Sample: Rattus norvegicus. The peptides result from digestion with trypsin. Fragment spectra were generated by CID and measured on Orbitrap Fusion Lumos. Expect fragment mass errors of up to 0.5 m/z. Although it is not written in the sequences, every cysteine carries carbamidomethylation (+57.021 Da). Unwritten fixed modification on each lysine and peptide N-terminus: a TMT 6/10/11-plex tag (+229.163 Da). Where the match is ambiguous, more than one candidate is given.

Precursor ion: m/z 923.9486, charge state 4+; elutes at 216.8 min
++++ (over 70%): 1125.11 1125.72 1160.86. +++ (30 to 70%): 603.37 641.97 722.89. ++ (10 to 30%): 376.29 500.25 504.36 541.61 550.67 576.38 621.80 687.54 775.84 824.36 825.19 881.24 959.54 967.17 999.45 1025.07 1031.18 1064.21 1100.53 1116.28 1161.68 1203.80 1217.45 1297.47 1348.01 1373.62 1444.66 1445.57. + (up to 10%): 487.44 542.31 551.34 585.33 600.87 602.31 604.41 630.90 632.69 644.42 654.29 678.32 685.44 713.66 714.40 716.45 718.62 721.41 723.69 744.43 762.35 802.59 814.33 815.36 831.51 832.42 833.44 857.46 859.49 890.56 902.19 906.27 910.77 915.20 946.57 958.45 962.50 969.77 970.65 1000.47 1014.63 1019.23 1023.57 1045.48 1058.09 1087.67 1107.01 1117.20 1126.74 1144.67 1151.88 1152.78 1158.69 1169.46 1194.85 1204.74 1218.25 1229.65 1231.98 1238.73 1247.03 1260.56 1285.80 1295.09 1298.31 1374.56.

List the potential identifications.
{"YM[Oxidation]NCGQTCIAPDYILCEASLQDQIVQK": 0.99}

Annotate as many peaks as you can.
ion	m/z
y18++	1160.86
y17++	1125.11
b10++	722.89
y3	603.37
y19++	1217.45
y2	504.36
b10	1444.66
y1	376.29
y17-H2O++	1116.28
b6	999.45
b18++	1203.80
y20++	1297.47
b9	1373.62
y6	959.54
b10 M+1	1445.57
y13++	881.24
b6++	500.25
b7	1100.53
b14++	967.17
y21++	1348.01
y7	1087.67
b8++	630.90
y9++	644.42
b15++	1023.57
b4	814.33
y3 M+1	604.41
b6 M+1	1000.47
y4	716.45
y11++	744.43
b9 M+1	1374.56
y8++	600.87
b3	654.29
b8	1260.56
b19++	1247.03
y15++	1019.23

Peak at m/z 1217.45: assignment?
That peak, m/z 1217.45, is y19++: the last 19 residues (IAPDYILCEASLQDQIVQK), charge 2+.